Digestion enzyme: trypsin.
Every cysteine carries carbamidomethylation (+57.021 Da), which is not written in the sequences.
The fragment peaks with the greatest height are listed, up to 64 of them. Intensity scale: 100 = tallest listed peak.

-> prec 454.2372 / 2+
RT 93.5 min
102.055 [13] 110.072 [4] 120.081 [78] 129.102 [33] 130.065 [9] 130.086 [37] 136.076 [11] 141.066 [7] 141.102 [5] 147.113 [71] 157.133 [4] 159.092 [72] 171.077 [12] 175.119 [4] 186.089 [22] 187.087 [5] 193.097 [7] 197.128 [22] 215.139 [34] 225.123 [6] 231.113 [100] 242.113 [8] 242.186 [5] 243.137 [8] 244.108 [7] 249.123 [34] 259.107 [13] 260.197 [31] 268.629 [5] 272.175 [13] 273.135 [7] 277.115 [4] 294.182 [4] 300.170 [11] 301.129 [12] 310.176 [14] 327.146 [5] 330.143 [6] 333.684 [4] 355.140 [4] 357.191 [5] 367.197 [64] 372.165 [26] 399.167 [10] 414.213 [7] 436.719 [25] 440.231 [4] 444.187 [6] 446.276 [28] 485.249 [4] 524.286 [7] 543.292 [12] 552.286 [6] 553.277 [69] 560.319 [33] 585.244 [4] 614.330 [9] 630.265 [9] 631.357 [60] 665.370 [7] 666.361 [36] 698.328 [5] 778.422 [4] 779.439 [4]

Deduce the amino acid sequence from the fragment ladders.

The precursor ion (m/z 454.2372, charge 2+) has a neutral mass of 906.460 Da.

From the C-terminus, the y series, with water plus one proton (19.018) as its origin:
y1 147.113: +128.095 = K
y2 260.197: +113.084 = L/I
y3 446.276: +186.079 = W
y4 560.319: +114.043 = N
y5 631.357: +71.038 = A
y6 778.422: +147.065 = F
Remaining mass between the last y ion and MH+: 129.05 = E

Calculated mass 906.460 Da; matched peptide EFANWLK. The masses do not tell L from I, so that choice is not read from the ladders.

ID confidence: very high, 99%
Annotation: 147.113 = y1, 260.197 = y2, 446.276 = y3, 560.319 = y4, 631.357 = y5, 778.422 = y6, 277.115 = b2, 129.102 = y1-H2O, 130.086 = y1-NH3, 242.186 = y2-H2O, 543.292 = y4-NH3, 614.330 = y5-NH3, 259.107 = b2-H2O, 330.143 = b3-H2O, 444.187 = b4-H2O, 630.265 = b5-H2O, 102.055 = a1, 249.123 = a2, 186.089 = int(AN), 272.175 = int(WL-CO), 273.135 = int(NW-CO), 300.170 = int(WL), 301.129 = int(NW), 372.165 = int(ANW), 414.213 = int(NWL), 485.249 = int(ANWL), 120.081 = immonium F, 159.092 = immonium W
Likely also present: ELLWGYK, charge 2, m/z 454.75; its peaks: 310.176 = y2, 367.197 = y3, 553.277 = y4, 666.361 = y5, 779.439 = y6